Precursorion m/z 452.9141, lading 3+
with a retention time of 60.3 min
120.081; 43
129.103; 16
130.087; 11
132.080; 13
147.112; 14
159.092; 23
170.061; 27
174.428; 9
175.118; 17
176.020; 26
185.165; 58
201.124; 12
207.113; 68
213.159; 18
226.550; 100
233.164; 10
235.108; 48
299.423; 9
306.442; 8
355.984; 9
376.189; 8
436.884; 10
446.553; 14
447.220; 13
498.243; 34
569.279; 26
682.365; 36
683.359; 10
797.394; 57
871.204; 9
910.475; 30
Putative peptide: IVSFIDLAGHER 99%
Modifications: none; Formula: C61H97N17O18; Theoretical neutral mass: 1355.7197 Da; Bond coverage: 7 of 11; Precursor neutral mass: 1355.720 Da; Order not shown by the fragments: I1-V2, S3-F4, G9-E11
Fragment annotation: 120.081 is imm. F, 175.118 is y1, 185.165 is a2, 207.113 is int SF-CO, 213.159 is b2, 235.108 is int SF, 376.189 is int FID, 498.243 is y4, 569.279 is y5, 682.365 is y6, 797.394 is y7, 910.475 is y8

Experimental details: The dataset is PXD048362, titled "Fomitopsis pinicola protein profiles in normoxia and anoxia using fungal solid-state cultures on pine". Sample from Fomitopsis pinicola. The protease here was trypsin. The instrument in this experiment was Orbitrap Exploris 480.